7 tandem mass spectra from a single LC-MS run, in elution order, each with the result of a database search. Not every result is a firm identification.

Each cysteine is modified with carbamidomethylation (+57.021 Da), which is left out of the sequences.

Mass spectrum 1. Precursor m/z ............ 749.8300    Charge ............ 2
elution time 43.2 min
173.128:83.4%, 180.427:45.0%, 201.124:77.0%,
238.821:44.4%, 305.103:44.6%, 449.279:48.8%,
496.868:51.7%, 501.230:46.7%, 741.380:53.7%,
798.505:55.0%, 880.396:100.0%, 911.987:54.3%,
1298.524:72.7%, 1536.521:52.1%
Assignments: 173.13 a2 | 201.12 b2 | 880.40 y7 | 1298.52 y11
Suggested sequence: SLSDSESDDSK(gg)SK, about even or SLSDSESDDSKSK(gg), less likely
Neutral mass: 1497.645 Da

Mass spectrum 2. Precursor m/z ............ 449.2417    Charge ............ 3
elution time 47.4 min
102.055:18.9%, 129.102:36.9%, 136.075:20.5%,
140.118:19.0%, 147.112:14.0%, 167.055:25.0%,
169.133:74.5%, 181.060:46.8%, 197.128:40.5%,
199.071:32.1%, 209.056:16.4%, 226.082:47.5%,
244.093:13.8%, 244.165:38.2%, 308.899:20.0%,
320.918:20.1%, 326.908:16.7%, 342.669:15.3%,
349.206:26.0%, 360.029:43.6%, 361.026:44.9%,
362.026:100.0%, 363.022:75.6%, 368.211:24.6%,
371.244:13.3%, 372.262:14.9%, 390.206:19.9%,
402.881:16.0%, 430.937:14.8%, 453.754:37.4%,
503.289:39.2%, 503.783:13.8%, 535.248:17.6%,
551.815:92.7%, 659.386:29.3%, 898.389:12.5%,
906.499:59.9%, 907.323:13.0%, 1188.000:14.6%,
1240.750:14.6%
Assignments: 102.06 a1 | 129.10 y1-H2O | 136.08 immonium Y | 147.11 y1 | 226.08 b2-H2O | 244.09 b2 | 244.17 y2 | 368.21 y8^3+ | 372.26 y3 | 453.75 y6^2+ | 503.29 y7^2+ | 535.25 int. YEK(gg) | 551.82 y8^2+ | 906.50 y6
Suggested sequence: ENPVYEK(gg)KPK, highly likely or ENPVYEKK(gg)PK, less likely
Cleavages seen: 6 of 9; Organism: Homo sapiens; Neutral mass: 1344.703 Da

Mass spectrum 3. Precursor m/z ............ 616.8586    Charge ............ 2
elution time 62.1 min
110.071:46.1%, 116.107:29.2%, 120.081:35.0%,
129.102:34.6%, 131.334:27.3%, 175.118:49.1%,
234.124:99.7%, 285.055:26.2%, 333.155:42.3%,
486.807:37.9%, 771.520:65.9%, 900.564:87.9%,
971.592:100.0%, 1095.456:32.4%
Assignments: 120.08 immonium F | 175.12 y1 | 234.12 a2 | 333.16 b3 | 771.52 y5 | 900.56 y6 | 971.59 y7
Suggested sequence: NFAELK(gg)IKR, about even or NFAELKIK(gg)R, less likely
Organism: Homo sapiens; Neutral mass: 1231.703 Da

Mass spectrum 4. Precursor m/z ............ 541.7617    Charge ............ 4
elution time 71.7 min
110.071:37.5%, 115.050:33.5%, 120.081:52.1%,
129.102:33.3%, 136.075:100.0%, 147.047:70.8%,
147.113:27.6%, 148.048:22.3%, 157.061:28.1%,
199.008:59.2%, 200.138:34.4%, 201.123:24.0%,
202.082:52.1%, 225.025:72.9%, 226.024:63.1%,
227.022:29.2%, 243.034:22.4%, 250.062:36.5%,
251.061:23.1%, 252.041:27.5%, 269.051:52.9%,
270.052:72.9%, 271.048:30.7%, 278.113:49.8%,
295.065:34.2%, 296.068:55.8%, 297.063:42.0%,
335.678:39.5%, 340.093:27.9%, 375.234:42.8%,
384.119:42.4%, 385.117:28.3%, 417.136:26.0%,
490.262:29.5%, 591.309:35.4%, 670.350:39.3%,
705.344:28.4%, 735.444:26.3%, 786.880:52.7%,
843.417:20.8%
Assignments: 110.07 immonium H | 136.08 immonium Y | 202.08 b2 | 375.23 y3 | 490.26 y4 | 591.31 y5 | 705.34 y6 | 786.88 y12^2+ | 843.42 y13^2+
Suggested sequence: SNYNLPMHK(gg)M(ox)INTDLSR, about even or SNYNLPM(ox)HK(gg)MINTDLSR, less likely
Organism: Homo sapiens; Neutral mass: 2163.018 Da

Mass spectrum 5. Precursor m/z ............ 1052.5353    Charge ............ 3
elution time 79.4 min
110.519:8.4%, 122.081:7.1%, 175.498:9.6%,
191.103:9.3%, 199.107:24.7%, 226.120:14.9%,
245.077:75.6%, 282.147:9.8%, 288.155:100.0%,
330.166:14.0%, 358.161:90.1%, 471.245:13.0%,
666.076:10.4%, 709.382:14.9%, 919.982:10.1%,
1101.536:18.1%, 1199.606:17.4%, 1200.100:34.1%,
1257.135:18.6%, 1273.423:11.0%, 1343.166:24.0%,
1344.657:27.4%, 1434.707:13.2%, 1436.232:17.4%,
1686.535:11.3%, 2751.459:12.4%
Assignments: 191.10 y2 | 199.11 int. PT | 226.12 int. PQ | 245.08 b2 | 288.16 y3 | 330.17 a3 | 358.16 b3 | 471.25 b4 | 709.38 y7
Suggested sequence: DEILPTTPISEQK(gg)GGKPEPPAM(ox)PQPVPTA, less likely or DEILPTTPISEQKGGK(gg)PEPPAM(ox)PQPVPTA, less likely
Neutral mass: 3154.584 Da

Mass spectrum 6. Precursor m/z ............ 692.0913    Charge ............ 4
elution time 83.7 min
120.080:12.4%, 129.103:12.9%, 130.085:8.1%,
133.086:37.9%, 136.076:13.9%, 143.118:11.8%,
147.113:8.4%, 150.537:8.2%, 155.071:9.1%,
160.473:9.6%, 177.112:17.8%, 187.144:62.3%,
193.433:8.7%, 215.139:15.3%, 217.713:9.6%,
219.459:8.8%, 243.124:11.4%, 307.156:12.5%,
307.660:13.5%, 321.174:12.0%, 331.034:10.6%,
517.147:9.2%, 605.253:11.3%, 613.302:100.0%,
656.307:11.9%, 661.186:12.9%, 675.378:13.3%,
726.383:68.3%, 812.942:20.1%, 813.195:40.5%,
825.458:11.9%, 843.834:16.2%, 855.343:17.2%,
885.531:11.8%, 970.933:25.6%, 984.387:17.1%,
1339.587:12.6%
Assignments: 129.10 y1-H2O | 130.09 y1-NH3 | 147.11 y1 | 307.16 b5^2+ | 321.17 y3 | 605.25 y10-NH3^2+ | 613.30 b5 | 726.38 b6 | 825.46 b7 | 855.34 y8 | 970.93 y17^2+ | 984.39 y9 | 1339.59 y11
Suggested sequence: RLNNDLVGSTENLLK(gg)EDSCTASSK, highly likely
Cleavages seen: 8 of 23; Organism: Homo sapiens; Neutral mass: 2764.336 Da

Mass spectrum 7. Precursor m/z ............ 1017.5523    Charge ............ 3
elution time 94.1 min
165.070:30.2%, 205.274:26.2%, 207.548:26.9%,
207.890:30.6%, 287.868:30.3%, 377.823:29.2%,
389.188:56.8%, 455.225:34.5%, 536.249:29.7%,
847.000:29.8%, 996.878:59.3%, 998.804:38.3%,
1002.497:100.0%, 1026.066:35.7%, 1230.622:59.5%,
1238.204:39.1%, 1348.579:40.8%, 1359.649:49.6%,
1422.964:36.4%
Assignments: 389.19 b3 | 536.25 b4 | 1002.50 y9 | 1230.62 y11 | 1359.65 y12
Suggested sequence: M(ox)QIFVKTLTGKTITLEVEPSDTIENVK, about even
Neutral mass: 3049.635 Da

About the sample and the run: The biological source of the sample is Homo sapiens. Recorded for this sample: strain: HCT116; material: cells; health: colon carcinoma; treatment: untreated; dose: 0 M; time: 0 min; extract: di-Gly peptide enrichment of TUBE-captured ubiquitylated proteins. Proteins were cut into peptides with trypsin. MS instrument: Q Exactive.